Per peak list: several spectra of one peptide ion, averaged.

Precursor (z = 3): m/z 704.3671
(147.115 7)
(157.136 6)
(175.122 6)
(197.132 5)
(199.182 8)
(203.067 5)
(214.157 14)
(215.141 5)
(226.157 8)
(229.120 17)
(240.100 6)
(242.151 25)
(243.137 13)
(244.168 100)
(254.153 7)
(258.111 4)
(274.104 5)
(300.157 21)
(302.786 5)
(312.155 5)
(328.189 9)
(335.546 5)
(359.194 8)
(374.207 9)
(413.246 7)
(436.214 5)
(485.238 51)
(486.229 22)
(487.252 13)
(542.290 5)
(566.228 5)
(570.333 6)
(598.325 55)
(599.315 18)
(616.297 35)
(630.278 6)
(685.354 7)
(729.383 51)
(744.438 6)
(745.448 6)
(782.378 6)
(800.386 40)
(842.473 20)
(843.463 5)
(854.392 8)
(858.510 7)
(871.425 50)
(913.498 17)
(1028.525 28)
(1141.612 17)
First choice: (cam)-IADQISDAVLDAILEQDPK
Estimated confidence: confident
Alternative assignments: none close
Modifications: carbamidomethylation on the N-terminus; Molecular formula: C91H151N23O34; Monoisotopic mass: 2110.0794 Da
What each peak is:
ion	m/z
y1	147.115
int SD	203.067
a2	214.157
int LE-CO	215.141
y2-H2O	226.157
int LD	229.120
int EQ-H2O	240.100
b2	242.151
int LE	243.137
y2	244.168
int EQ	258.111
int SDA	274.104
int LDA	300.157
int VLD	328.189
y3	359.194
int LDAI	413.246
b4	485.238
int LEQD	486.229
y4	487.252
a5	570.333
b5	598.325
y5	616.297
b6	685.354
y6	729.383
b7-H2O	782.378
b7	800.386
y7	842.473
y7 13C	843.463
b8-NH3	854.392
b8	871.425
y8	913.498
y9	1028.525
y10	1141.612

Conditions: The sample analysed here came from Escherichia coli. How were the ions fragmented? By HCD.